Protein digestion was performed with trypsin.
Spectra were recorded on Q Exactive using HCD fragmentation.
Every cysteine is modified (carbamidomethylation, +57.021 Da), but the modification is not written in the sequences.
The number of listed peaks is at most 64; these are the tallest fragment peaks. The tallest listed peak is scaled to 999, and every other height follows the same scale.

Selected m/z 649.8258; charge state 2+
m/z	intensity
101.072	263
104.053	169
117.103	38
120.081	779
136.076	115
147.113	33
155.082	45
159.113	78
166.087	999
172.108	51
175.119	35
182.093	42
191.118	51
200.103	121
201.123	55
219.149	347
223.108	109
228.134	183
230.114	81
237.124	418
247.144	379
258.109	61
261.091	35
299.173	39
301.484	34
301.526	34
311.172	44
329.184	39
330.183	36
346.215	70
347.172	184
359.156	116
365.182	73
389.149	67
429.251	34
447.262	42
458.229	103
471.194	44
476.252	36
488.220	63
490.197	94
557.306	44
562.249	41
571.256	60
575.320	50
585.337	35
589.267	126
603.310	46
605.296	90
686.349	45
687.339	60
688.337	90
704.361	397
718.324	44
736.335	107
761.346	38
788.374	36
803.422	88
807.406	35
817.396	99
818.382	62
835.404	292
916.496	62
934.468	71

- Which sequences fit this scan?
  - VFVTQEMVQAF (prob. 99%)

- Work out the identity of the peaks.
  y1+	166.087
y2+	237.124
y3+	365.182
b2+	247.144
b3+	346.215
b4+	447.262
b5+	575.320
b6+	704.361
b7+	835.404
b8+	934.468
y3-H2O+	347.172
b4-H2O+	429.251
b5-H2O+	557.306
b6-H2O+	686.349
b6-NH3+	687.339
b7-H2O+	817.396
b7-NH3+	818.382
a2+	219.149
a7+	807.406
QA-CO internal	172.108
QA internal	200.103
VT internal	201.123
VQ internal	228.134
TQ internal	230.114
QE internal	258.109
EM internal	261.091
VQA internal	299.173
VTQ-H2O internal	311.172
VTQ internal	329.184
TQE internal	359.156
QEM internal	389.149
FVTQ internal	476.252
QEMV internal	488.220
TQEM internal	490.197
imm. Q	101.072
imm. M	104.053
imm. F	120.081

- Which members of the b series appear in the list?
  b2, b3, b4, b5, b6, b7 and b8.

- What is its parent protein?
  Activator of 90 kDa heat shock protein ATPase homolog 1 (AHSA1, E1C123, Gallus gallus), residues 227 to 237.

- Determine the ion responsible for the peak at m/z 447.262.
  Peak at m/z 447.262, assigned b4+: the first 4 residues (VFVT), charge 1+.